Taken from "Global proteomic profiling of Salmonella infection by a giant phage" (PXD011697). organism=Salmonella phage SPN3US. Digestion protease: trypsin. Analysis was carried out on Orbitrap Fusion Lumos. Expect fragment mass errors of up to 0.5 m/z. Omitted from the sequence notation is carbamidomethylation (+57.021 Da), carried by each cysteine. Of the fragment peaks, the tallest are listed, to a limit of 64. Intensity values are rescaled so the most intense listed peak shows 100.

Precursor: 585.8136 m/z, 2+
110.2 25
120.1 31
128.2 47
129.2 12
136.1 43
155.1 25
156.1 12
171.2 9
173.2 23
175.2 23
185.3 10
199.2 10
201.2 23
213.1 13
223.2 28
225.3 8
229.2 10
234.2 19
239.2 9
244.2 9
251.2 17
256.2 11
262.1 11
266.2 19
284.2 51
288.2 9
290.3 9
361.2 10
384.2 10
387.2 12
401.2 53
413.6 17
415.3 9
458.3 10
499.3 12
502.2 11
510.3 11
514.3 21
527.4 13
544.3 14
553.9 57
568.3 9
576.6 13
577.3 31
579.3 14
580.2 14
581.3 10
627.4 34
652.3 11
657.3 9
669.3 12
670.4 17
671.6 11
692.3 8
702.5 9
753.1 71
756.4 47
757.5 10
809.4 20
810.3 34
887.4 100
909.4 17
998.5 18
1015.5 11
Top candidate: [Acetyl]-LQMELIPER
Match confidence: 90%
Alternative assignments: -
Mods: acetylation on the N-terminus; Chemical formula: C51H87N13O16S; Bonds covered: 7 of 8; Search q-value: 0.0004; Observed mass: 1169.613 Da; Stretches of unproven order: P7-E8
Ion assignments:
y7	887.4
y3	401.2
b2	284.2
a1	128.2
y6	756.4
y5	627.4
precursor-H2O++	577.3
y1	175.2
y4	514.3
b2-H2O	266.2
y8-NH3	998.5
b4	544.3
b1	156.1
a3	387.2
y8	1015.5
a2	256.2
y6 M+1	757.5
y3-NH3	384.2
b3	415.3
b5	657.3